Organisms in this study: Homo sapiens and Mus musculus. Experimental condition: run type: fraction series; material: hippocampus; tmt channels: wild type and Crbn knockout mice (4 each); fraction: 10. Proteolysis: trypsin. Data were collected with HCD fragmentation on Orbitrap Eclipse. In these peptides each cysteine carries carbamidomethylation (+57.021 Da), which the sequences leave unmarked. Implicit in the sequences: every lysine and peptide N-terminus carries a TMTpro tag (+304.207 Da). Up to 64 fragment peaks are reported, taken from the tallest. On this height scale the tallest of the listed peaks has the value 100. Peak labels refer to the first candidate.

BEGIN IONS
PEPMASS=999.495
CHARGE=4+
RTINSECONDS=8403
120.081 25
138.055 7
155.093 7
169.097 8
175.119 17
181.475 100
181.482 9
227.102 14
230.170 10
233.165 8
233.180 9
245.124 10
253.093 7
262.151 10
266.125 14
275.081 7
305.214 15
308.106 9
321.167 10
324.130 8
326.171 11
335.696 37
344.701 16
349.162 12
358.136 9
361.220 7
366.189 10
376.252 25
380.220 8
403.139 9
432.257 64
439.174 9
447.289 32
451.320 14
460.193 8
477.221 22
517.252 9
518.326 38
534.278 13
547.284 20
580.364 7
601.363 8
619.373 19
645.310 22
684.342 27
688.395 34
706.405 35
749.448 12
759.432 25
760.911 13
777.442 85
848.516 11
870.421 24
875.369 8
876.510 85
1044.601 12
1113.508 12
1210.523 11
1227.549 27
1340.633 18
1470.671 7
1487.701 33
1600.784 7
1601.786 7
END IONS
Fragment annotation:
120.081: F immonium
169.097: PA internal
175.119: y1
227.102: PE internal
245.124: y2-NH3
253.093: HD internal
262.151: y2
266.125: HQ internal
275.081: CN internal
305.214: cleaved tag
308.106: FC internal
324.130: HDA internal
326.171: PEV internal
349.162: PNH internal
358.136: NNE internal
361.220: y3
376.252: b1
403.139: CNQ internal
432.257: y4
439.174: WHD internal
447.289: b2
477.221: PNHQ internal
517.252: PAPNH internal
518.326: b3
547.284: y5
601.363: b4-H2O
619.373: b4
645.310: PAPNHQ internal
684.342: y6
688.395: b5-H2O
706.405: b5
749.448: a6
759.432: b6-H2O
760.911: b13++
777.442: b6
848.516: a7
870.421: y7
876.510: b7
1044.601: b9
1113.508: y9
1210.523: y10-NH3
1227.549: y10
1340.633: y11
1470.671: y12-NH3
1487.701: y12
1600.784: y13
1601.786: y13 M+1
Best hit: AAATSAVPAPNHQPEVFCNQIFINNEWHDAVSR, probability 0.99
Molecular formula: C170[13C]7H265N49[15N]2O53S; Theoretical neutral mass: 3993.9505 Da; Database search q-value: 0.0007; Organism: Mus musculus; Neutral mass: 3993.951 Da; Specificity: one end was not made by the enzyme; Order not fixed by the main ion series: P8-A9, P10-Q13, P14-Q20, N25-E26